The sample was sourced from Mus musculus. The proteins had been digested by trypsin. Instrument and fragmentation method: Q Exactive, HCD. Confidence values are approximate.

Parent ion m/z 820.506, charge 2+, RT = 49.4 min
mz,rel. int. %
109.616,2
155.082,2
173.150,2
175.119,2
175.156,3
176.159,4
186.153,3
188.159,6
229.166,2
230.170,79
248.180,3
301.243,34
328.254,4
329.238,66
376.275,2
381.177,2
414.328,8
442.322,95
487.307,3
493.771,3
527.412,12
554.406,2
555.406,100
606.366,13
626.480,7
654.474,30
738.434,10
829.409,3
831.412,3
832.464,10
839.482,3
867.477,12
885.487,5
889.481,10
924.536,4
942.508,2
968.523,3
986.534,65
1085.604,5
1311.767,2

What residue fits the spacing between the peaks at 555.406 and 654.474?
The observed gap, 99.068, agrees with the residue mass of valine (V), 99.068.

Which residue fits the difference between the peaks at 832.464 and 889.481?
Gap: 57.017 | Match: glycine (G) | Residue mass: 57.021

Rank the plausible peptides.
[TMT6plex]-VLLVPGPEK[TMT6plex]ET 99%

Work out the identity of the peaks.
- internal PG, 155.082
- cleaved tag, 230.170
- a1, 301.243
- b1, 329.238
- internal PGPE, 381.177
- a2, 414.328
- b2, 442.322
- internal EK[TMT6plex], 487.307
- y7^2+, 493.771
- a3, 527.412
- b3, 555.406
- y3, 606.366
- a4, 626.480
- b4, 654.474
- internal PGPEK[TMT6plex], 738.434
- y5, 832.464
- internal PGPEK[TMT6plex]E, 867.477
- y6, 889.481
- y7-H2O, 968.523
- y7, 986.534
- y8, 1085.604
- y10, 1311.767

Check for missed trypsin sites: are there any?
The enzyme failed to cut after K9, giving a count of 1.